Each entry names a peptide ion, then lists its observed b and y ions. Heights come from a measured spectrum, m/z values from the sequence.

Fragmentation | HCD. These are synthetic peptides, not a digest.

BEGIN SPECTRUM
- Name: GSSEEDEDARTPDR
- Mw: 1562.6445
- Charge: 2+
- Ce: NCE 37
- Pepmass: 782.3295
# mz|relative abundance %|label
145.061|4.5|b2
175.119|100.0|y1
232.093|1.1|b3
290.146|2.3|y2
361.135|4.5|b4
387.199|29.6|y3
415.709|14.8|y7^2
480.231|62.5|y8^2
488.246|27.3|y4
537.744|15.9|y9^2
602.265|17.1|y10^2
605.205|2.3|b6
666.787|2.3|y11^2
710.303|6.8|y12^2
715.385|10.2|y6
734.247|1.1|b7
753.819|4.5|y13^2
849.274|4.5|b8
1076.413|9.1|b10
1177.460|3.4|b11
1389.540|26.1|b13
END SPECTRUM

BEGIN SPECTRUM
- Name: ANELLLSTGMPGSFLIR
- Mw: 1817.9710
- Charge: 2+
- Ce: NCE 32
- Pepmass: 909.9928
# mz|relative abundance %|label
175.119|15.0|y1
186.087|25.0|b2
288.203|5.0|y2
315.130|62.0|b3
401.287|5.0|y3
428.214|47.0|b4
541.298|27.0|b5
548.355|4.0|y4
635.388|2.0|y5
654.382|7.0|b6
692.409|4.0|y6
696.389|2.0|y13^2
741.414|3.0|b7
789.462|98.0|y7
899.483|2.0|b9
920.502|17.0|y8
977.524|64.0|y9
1078.571|45.0|y10
1165.603|100.0|y11
1278.688|67.0|y12
1391.771|24.0|y13
1504.856|3.0|y14
END SPECTRUM

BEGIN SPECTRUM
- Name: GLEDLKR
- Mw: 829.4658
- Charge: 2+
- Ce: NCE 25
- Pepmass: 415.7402
# mz|relative abundance %|label
171.113|64.0|b2
175.119|19.0|y1
266.166|4.0|y4^2
300.155|6.0|b3
303.214|11.0|y2
330.687|52.0|y5^2
387.229|28.0|y6^2
415.182|7.0|b4
416.298|22.0|y3
528.266|2.0|b5
531.325|50.0|y4
660.367|100.0|y5
END SPECTRUM

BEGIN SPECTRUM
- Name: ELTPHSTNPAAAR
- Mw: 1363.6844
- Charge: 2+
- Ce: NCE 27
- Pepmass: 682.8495
# mz|relative abundance %|label
175.119|3.4|y1
243.134|6.9|b2
344.182|3.4|b3
462.736|20.7|y9^2
485.283|5.2|y5
511.262|100.0|y10^2
561.786|20.7|y11^2
578.293|3.4|b5
599.326|1.7|y6
700.374|6.9|y7
787.406|20.7|y8
924.465|6.9|y9
1021.517|20.7|y10
1122.565|1.7|y11
END SPECTRUM

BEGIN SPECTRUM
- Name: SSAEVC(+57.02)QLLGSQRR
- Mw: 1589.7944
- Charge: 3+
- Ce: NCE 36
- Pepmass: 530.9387
# mz|relative abundance %|label
175.071|19.0|b2
175.119|17.0|y1
246.108|4.0|b3
302.170|3.0|y5^2
358.712|5.0|y6^2
375.151|6.0|b4
415.254|7.0|y7^2
479.283|16.0|y8^2
559.298|79.0|y9^2
603.332|7.0|y5
608.833|95.0|y10^2
673.354|77.0|y11^2
708.872|100.0|y12^2
716.416|6.0|y6
752.388|20.0|y13^2
829.500|3.0|y7
957.559|2.0|y8
1117.589|2.0|y9
END SPECTRUM